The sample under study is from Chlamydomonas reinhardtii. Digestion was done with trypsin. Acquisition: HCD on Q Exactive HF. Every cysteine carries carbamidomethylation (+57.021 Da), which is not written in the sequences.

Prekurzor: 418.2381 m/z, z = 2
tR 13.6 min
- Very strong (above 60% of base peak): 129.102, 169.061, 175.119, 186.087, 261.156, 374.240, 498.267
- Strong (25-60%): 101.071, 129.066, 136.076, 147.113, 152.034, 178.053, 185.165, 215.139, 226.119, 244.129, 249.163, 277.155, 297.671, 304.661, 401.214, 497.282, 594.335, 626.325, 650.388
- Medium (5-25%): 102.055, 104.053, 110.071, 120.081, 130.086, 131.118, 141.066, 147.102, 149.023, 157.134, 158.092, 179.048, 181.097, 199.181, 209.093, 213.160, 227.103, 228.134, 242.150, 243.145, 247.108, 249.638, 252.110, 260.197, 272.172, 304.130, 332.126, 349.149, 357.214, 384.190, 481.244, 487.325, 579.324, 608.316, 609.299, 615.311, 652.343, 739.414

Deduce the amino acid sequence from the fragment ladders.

Taking the precursor at m/z 418.2381 with its charge of 2+, we get a neutral mass of 834.462 Da.

Beginning at water plus a proton (19.018), read the y ions from the C-terminus:
y1 147.113: +128.095 = K
y2 261.156: +114.043 = N
y3 374.240: +113.084 = L/I
y4 487.325: +113.085 = L/I
y5 650.388: +163.063 = Y
Remainder from the last y ion to MH+: 185.08 = possibly A + N, or G + Q (order not shown)

Here is the b series, read from the N-terminus and starting from a proton (1.007):
b2 186.087: +185.080 = possibly A + N, or G + Q (order not shown)
b3 349.149: +163.062 = Y

These singly charged ions give only part of the sequence: <185.080>YLLNK. L is written for L/I.

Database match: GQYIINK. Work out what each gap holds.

GQ accounts for the 185.080 gap (calc. 185.080).
Peptide mass: 834.460 Da (calculated).

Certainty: 99%
Marked peaks:
  101.07 immonium Q
  129.10 y1-H2O
  130.09 y1-NH3
  136.08 immonium Y
  147.11 y1
  158.09 a2
  169.06 b2-NH3
  186.09 b2
  243.15 y2-H2O
  244.13 y2-NH3
  261.16 y2
  332.13 b3-NH3
  349.15 b3
  357.21 y3-NH3
  374.24 y3
  487.33 y4
  650.39 y5